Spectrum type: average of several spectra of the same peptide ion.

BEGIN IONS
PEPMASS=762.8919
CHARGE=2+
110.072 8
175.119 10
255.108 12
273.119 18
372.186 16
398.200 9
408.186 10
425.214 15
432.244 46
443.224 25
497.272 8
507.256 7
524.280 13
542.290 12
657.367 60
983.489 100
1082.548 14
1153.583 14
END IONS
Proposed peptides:
1. GSQVAVPNDPTNLGR: fairly high
Molecular formula: C63H105N21O23
Calculated mass: 1523.7692 Da
Intensity explained: 78%
Source protein: D-methionine-binding lipoprotein MetQ (metQ, P28635)
Protein positions: 130-144
Taxon: Escherichia coli
Order not shown by the fragments: G1-Q3, P7-D9, P10-G14
Ions assigned: y1 at 175.119, y6 at 657.367, y9 at 983.489, y10 at 1082.548, y11 at 1153.583, b3 at 273.119, b4 at 372.186, b5 at 443.224, b6 at 542.290, b3-18 at 255.108, b5-18 at 425.214, b6-18 at 524.280

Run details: Taxon: Escherichia coli. For these spectra the fragmentation method was HCD.